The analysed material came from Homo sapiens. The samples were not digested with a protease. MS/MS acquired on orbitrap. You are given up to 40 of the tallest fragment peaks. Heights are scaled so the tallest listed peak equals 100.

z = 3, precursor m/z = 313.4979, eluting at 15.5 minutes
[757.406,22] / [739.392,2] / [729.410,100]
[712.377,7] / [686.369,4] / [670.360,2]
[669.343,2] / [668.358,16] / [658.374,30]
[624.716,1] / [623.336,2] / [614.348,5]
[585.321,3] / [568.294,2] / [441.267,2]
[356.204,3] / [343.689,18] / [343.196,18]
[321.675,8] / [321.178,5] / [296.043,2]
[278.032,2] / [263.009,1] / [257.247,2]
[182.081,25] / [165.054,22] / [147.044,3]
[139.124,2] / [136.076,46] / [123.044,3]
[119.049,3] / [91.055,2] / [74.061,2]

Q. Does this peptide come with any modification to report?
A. No.

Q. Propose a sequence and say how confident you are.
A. RAGRSGTAY (high, 99%)

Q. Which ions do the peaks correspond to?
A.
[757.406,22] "b8" / [739.392,2] "b8-H2O" / [729.410,100] "a8"
[712.377,7] "?" / [686.369,4] "b7" / [670.360,2] "?"
[669.343,2] "b7-NH3" / [668.358,16] "b7-H2O" / [658.374,30] "a7"
[624.716,1] "?" / [623.336,2] "?" / [614.348,5] "?"
[585.321,3] "b6" / [568.294,2] "b6-NH3" / [441.267,2] "b4"
[356.204,3] "?" / [343.689,18] "b7(2+)" / [343.196,18] "?"
[321.675,8] "?" / [321.178,5] "?" / [296.043,2] "?"
[278.032,2] "?" / [263.009,1] "?" / [257.247,2] "?"
[182.081,25] "y1" / [165.054,22] "?" / [147.044,3] "?"
[139.124,2] "?" / [136.076,46] "imm(Y)" / [123.044,3] "?"
[119.049,3] "?" / [91.055,2] "?" / [74.061,2] "imm(T)"

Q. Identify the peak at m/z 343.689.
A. It is b7(2+) at m/z 343.689: the first 7 residues (RAGRSGT), charge 2+.